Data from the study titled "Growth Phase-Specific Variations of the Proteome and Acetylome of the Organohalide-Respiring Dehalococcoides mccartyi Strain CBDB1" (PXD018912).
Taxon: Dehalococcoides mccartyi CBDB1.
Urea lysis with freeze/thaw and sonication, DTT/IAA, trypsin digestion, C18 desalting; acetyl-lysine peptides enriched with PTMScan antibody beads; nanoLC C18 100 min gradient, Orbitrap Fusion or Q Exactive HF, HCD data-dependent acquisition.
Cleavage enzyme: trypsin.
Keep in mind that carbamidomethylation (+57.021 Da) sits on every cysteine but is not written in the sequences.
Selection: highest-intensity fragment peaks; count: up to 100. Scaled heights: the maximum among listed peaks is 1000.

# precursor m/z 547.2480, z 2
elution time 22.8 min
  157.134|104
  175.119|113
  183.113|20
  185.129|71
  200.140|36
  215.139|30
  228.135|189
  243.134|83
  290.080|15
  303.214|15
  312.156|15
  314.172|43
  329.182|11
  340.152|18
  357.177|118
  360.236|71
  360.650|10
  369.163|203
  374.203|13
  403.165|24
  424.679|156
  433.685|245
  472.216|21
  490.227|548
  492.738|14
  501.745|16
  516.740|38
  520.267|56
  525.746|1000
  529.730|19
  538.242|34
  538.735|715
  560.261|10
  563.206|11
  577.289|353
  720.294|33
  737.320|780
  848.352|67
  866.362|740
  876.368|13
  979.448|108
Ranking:
#1 [+43.0058]-ALECGCGKR [fairly confident, 85%]
Modifications: carbamylation on the N-terminus; Elemental formula: C41H72N16O15S2; Monoisotopic mass: 1092.4804 Da; Mass error: +0.9 ppm; Intensity explained: 77%; Cleavages seen: 8 of 8; Protein's organism: Dehalococcoides mccartyi; Precursor neutral mass: 1092.481 Da; Residues the ladder does not order: none
Peak labels: {"y1": 175.12, "a2": 200.14, "internal LE-CO": 215.14, "b2": 228.14, "internal LE": 243.13, "internal EC": 290.08, "y2": 303.21, "a3": 329.18, "b3": 357.18, "y3": 360.24, "y6-NH3²⁺": 360.65, "y6²⁺": 369.16, "internal LEC": 403.17, "y7-H2O²⁺": 424.68, "y7²⁺": 433.69, "y8²⁺": 490.23, "y4": 520.27, "p-H2O²⁺": 538.24, "p-NH3²⁺": 538.74, "y5-NH3": 560.26, "y5": 577.29, "y6-NH3": 720.29, "y6": 737.32, "y7-H2O": 848.35, "y7": 866.36, "y8": 979.45}